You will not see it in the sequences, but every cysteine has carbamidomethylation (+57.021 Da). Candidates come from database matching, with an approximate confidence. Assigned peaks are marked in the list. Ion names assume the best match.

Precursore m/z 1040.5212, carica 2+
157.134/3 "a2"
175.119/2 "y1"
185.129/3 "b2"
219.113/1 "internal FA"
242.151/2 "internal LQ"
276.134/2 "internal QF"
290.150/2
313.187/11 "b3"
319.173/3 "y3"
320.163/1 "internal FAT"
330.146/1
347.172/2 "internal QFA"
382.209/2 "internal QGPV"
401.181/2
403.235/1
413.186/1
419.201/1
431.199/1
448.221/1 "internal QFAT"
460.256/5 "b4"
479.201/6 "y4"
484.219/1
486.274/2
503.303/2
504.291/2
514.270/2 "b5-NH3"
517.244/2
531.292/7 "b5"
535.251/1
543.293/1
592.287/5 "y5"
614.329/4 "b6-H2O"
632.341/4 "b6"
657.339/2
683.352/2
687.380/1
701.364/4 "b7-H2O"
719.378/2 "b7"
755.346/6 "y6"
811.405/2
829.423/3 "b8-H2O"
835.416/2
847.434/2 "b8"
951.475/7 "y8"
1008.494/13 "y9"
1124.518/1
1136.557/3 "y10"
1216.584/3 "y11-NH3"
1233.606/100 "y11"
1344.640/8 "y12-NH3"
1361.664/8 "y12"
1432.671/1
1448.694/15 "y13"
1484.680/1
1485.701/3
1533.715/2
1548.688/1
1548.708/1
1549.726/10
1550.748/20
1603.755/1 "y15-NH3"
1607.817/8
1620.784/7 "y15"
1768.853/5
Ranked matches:
* ALQFATSQPQGPVYLCGSR - secure, 99%
Mods: only the fixed ones
Elemental formula: C91H142N26O28S
Precursor mass error: +3.4 ppm
Intensity explained: 74%
Cleavages seen: 15 of 18
Protein match: Pyruvate decarboxylase (SMACR_04539, A0A8S8ZR47)
Residues: 179-197
Precursor neutral mass: 2079.028 Da
Residues whose order the peaks leave open: A1-L2, P12-V13, G17-S18

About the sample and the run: Derived from Sordaria macrospora. Sample conditions: strain: R19027 (wild type); genotype: wild type; genome: PRJNA391581; material: mycelium; time: 7 days; medium: BMM liquid medium; method: trypsin digestion, pH 8. Digested with trypsin.